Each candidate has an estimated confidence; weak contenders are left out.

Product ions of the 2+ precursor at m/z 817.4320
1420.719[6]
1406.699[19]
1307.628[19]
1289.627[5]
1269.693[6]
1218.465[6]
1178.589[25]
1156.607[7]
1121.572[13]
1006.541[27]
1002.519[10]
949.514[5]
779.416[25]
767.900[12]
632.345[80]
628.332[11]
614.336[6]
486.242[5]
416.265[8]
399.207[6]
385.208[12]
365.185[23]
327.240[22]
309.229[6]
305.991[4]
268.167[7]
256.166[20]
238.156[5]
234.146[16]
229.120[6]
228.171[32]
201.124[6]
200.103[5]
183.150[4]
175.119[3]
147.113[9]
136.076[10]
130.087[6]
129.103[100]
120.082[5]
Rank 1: VKVEGN[Deamidated]GGIFPGIMSK (confidence 0.99)
Modifications: deamidation on N6; Elemental formula: C73H120N18O22S; Error: -3.1 ppm; Share of listed intensity explained: 86%; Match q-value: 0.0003; Source protein: Glycine reductase complex component B subunits alpha and beta (Selenoprotein PB alpha/beta) (grdE, Q185M5); Position in protein: 70-85; Protein's organism: Clostridioides difficile; Stretches of unproven order: G8-I9, P11-G12
Ion assignments:
147.113  y1
234.146  y2
365.185  y3
632.345  y6
779.416  y7
949.514  y9
1006.541  y10
1121.572  y11
1178.589  y12
1307.628  y13
1406.699  y14
767.900  y15^2
228.171  b2
327.240  b3
628.332  b6
1002.519  b10
1156.607  b12
1269.693  b13
129.103  y1-18
130.087  y1-17
614.336  y6-18
1289.627  y13-18
309.229  b3-18
201.124  internal-VE-28
229.120  internal-VE
268.167  internal-PGI
399.207  internal-PGIM
486.242  internal-PGIMS
120.082  imm(F)

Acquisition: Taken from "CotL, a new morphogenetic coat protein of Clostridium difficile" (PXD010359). Sample organism: Clostridioides difficile 630. The protein sample was treated with trypsin for digestion. Acquisition: HCD on Q Exactive HF.